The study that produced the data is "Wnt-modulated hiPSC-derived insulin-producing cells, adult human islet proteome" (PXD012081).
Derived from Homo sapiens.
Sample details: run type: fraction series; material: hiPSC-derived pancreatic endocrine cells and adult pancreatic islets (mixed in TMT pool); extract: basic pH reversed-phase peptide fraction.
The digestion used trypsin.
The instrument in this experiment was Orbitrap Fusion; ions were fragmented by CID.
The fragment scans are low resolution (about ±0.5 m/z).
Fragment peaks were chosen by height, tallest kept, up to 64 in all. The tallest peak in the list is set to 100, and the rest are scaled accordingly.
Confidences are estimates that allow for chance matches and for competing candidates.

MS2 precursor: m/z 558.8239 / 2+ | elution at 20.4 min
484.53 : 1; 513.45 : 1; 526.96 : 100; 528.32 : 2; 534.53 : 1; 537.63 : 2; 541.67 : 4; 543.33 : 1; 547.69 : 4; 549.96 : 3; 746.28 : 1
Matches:
1. (tmt)-M(ox)QIGAPVR, probability 60%
2. anything else, probability 40%
Precursor neutral mass: 1115.633 Da
Fragment ions:
484.53 : 1 unassigned; 513.45 : 1 unassigned; 526.96 : 100 unassigned; 528.32 : 2 unassigned; 534.53 : 1 unassigned; 537.63 : 2 unassigned; 541.67 : 4 unassigned; 543.33 : 1 unassigned; 547.69 : 4 unassigned; 549.96 : 3 parent-H2O 2+; 746.28 : 1 unassigned